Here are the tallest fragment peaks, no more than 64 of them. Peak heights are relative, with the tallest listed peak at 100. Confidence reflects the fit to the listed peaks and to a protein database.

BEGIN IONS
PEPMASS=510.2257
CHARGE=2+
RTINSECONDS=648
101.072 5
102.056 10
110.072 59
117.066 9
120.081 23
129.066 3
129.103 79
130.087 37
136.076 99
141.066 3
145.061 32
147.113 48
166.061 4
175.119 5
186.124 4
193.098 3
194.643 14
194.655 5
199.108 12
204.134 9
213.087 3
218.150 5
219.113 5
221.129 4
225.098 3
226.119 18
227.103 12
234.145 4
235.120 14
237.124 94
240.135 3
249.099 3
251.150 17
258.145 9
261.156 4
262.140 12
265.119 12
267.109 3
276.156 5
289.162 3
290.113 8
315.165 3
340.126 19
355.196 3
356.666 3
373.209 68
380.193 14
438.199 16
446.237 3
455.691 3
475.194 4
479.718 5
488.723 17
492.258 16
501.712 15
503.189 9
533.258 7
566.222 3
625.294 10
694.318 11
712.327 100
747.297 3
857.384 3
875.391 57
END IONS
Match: [Carbamyl]-TYSDHPEK
ID confidence: 99%
Molecular formula: C43H62N12O17 | Calculated monoisotopic mass: 1018.4356 Da | Intensity explained: 69% | Bonds covered: 6 of 7 | Species: Homo sapiens | Residues the ladder does not order: D4-H5
Labelled peaks: 102.056 [imm. E] | 110.072 [imm. H] | 117.066 [a1] | 129.103 [y1-H2O] | 130.087 [y1-NH3] | 136.076 [imm. Y] | 145.061 [b1] | 147.113 [y1] | 199.108 [int(PE-CO)] | 227.103 [int(PE)] | 235.120 [int(HP)] | 258.145 [y2-H2O] | 276.156 [y2] | 290.113 [b2-H2O] | 340.126 [int(SDH)] | 355.196 [y3-H2O] | 356.666 [y6(2+)] | 373.209 [y3] | 438.199 [y7(2+)] | 492.258 [y4-H2O] | 501.712 [precursor-NH3(2+)] | 503.189 [int(YSDH)] | 625.294 [y5] | 694.318 [y6-H2O] | 712.327 [y6] | 857.384 [y7-H2O] | 875.391 [y7]

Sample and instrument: The biological material was derived from Homo sapiens. Conditions of this sample: material: blood plasma; clinical group: obesity; extract: undepleted plasma digest. Peptides were generated by digestion with trypsin. The peptide ions were fragmented by HCD.